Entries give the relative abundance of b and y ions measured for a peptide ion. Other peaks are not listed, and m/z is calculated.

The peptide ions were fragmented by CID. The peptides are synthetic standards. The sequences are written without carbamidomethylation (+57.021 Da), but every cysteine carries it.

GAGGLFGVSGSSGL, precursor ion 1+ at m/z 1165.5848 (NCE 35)
356.193	2	b5
363.187	1	y4
420.209	4	y5
503.261	13	b6
507.241	26	y6
560.283	7	b7
606.309	15	y7
659.351	69	b8
663.331	74	y8
746.383	45	b9
803.405	34	b10
810.399	100	y9
890.437	49	b11
923.483	31	y10
977.469	67	b12
980.505	24	y11
1034.490	46	b13
1037.526	83	y12
1108.563	2	y13

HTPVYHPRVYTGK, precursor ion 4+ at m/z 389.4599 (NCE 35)
120.061	1	b2++
147.113	3	y1
168.587	1	b3++
204.134	4	y2
218.121	1	b4++
234.626	1	y4++
239.114	9	b2
284.160	1	y5++
299.653	7	b5++
305.182	2	y3
319.847	9	y8+++
330.175	1	b8+++
336.167	2	b3
362.211	4	y6++
363.198	4	b9+++
368.182	28	b6++
374.201	7	y9+++
407.224	2	y10+++
410.737	100	y7++
417.552	9	b10+++
435.235	9	b4
439.575	7	y11+++
451.235	1	b11+++
468.245	3	y4
470.242	35	b12+++
473.258	11	y12+++
479.267	34	y8++
544.293	1	b9++
560.799	20	y9++
567.314	1	y5
598.298	10	b5
610.333	5	y10++
625.825	1	b10++
658.859	2	y11++
676.349	1	b11++
735.357	1	b6
820.468	3	y7
957.526	1	y8

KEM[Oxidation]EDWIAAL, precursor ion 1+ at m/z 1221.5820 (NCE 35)
387.260	1	y4
405.180	1	b3
534.223	4	b4
573.340	1	y5
649.250	26	b5
688.366	1	y6
817.409	6	y7
835.329	17	b6
948.413	70	b7
964.444	1	y8
1019.450	58	b8
1090.487	100	b9
1093.487	1	y9

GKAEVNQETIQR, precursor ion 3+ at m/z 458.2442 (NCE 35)
129.084	1	b3++
152.092	1	y2++
175.119	9	y1
186.124	13	b2
208.634	3	y3++
243.140	4	b5++
257.161	2	b3
259.158	10	y4++
300.161	12	b6++
303.178	31	y2
323.680	3	y5++
364.190	34	b7++
386.203	12	b4
387.709	13	y6++
416.262	43	y3
428.712	60	b8++
444.730	28	y7++
479.235	23	b9++
485.272	39	b5
494.265	9	y8++
517.309	100	y4
535.777	7	b10++
558.786	1	y9++
594.304	6	y10++
599.315	18	b6
599.807	18	b11++
646.352	31	y5
658.352	1	y11++
727.373	7	b7
774.410	4	y6
856.416	5	b8
888.453	1	y7
957.464	1	b9
1070.548	1	b10

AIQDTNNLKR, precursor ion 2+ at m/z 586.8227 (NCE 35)
175.119	6	y1
185.128	6	b2
303.214	8	y2
313.187	10	b3
322.696	1	y5++
373.219	7	y6++
416.298	8	y3
428.214	14	b4
430.733	3	y7++
494.762	100	y8++
529.262	8	b5
530.341	21	y4
551.304	26	y9++
643.305	1	b6
644.384	19	y5
745.432	57	y6
757.348	3	b7
860.458	62	y7
870.432	7	b8
988.517	40	y8
998.527	3	b9

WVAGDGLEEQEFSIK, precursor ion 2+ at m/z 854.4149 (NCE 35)
260.197	3	y2
286.155	20	b2
347.229	18	y3
357.192	11	b3
414.214	5	b4
440.724	1	y7++
494.297	19	y4
505.245	2	y8++
529.241	17	b5
586.262	5	b6
623.340	18	y5
676.322	3	y12++
699.346	15	b7
711.841	99	y13++
751.398	25	y6
761.375	18	y14++
828.389	15	b8
880.441	36	y7
957.431	10	b9
1009.484	68	y8
1085.490	12	b10
1122.568	12	y9
1179.589	59	y10
1214.532	10	b11
1294.616	18	y11
1351.638	51	y12
1361.601	9	b12
1422.675	100	y13
1448.633	5	b13
1521.743	3	y14
1561.717	11	b14

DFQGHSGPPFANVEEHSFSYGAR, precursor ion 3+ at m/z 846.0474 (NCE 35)
246.156	1	y2
263.103	1	b2
303.178	3	y3
365.151	3	b7++
391.161	3	b3
394.190	1	y7++
448.183	3	b4
462.720	19	y8++
466.241	8	y4
527.241	11	y9++
535.738	8	b10++
553.273	18	y5
571.257	14	b11++
585.242	18	b5
628.278	40	b12++
672.274	34	b6
677.812	26	b13++
698.318	24	y12++
700.341	37	y6
729.295	19	b7
733.837	85	y13++
742.334	10	b14++
787.373	63	y7
806.855	9	b15++
826.348	23	b8
855.897	5	y15++
875.384	26	b16++
904.424	96	y16++
918.900	19	b17++
924.432	56	y8
932.934	89	y17++
976.450	100	y18++
992.435	5	b18++
1035.951	13	b19++
1044.980	18	y19++
1053.475	29	y9
1070.469	14	b10
1073.490	46	y20++
1117.482	8	b20++
1137.520	5	y21++
1141.506	9	b11
1181.512	24	b22++
1182.517	47	y10
1255.549	15	b12
1281.586	5	y11
1354.617	7	b13
1395.629	5	y12
1466.666	10	y13
1483.660	6	b14
1612.703	6	b15
1613.734	4	y14
1710.787	1	y15
1864.861	1	y17

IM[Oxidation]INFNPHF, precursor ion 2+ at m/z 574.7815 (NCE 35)
166.086	2	y1
261.127	40	b2
303.145	17	y2
331.158	1	y5++
374.211	15	b3
388.180	1	y6++
400.198	27	y3
444.722	2	y7++
488.254	8	b4
492.242	14	b8++
514.241	20	y4
518.239	15	y8++
635.322	15	b5
661.309	18	y5
749.365	12	b6
775.352	42	y6
846.418	1	b7
888.436	100	y7
983.477	2	b8
1035.472	3	y8

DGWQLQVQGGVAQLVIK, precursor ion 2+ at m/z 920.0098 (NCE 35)
260.197	2	y2
359.135	18	b3
359.265	18	y3
414.271	1	y8++
472.349	19	y4
487.194	9	b4
556.345	2	y11++
600.278	43	b5
600.408	43	y5
620.375	2	y12++
671.445	48	y6
728.336	22	b6
740.946	25	y14++
770.513	8	y7
827.405	87	b7
827.535	87	y8
833.986	5	y15++
862.496	4	y16++
884.556	84	y9
955.463	23	b8
1012.485	100	b9
1012.615	100	y10
1069.506	6	b10
1111.683	61	y11
1168.575	29	b11
1239.612	55	b12
1239.742	55	y12
1352.826	23	y13
1367.670	12	b13
1480.754	18	b14
1480.885	18	y14
1579.823	20	b15
1666.964	1	y15
1692.907	10	b16

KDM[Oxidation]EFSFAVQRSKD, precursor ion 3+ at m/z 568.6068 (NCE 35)
196.086	1	b3++
244.129	2	b2
253.140	1	y4++
262.140	3	y2
317.169	5	y5++
334.141	1	b5++
349.172	4	y3
366.704	16	y6++
377.657	5	b6++
391.165	1	b3
402.222	15	y7++
451.192	2	b7++
475.756	12	y8++
486.710	15	b8++
505.273	13	y4
519.272	8	y9++
520.207	5	b4
536.244	8	b9++
592.807	12	y10++
600.274	8	b10++
633.331	41	y5
657.328	5	y11++
667.276	9	b5
678.324	15	b11++
721.840	18	b12++
730.846	23	y12++
732.400	42	y6
754.308	27	b6
785.888	36	b13++
788.359	100	y13++
803.437	22	y7
901.376	29	b7
950.505	2	y8
972.413	31	b8
1037.537	2	y9
1071.482	2	b9
1184.606	1	y10
1199.540	1	b10
1313.648	1	y11
1442.673	1	b12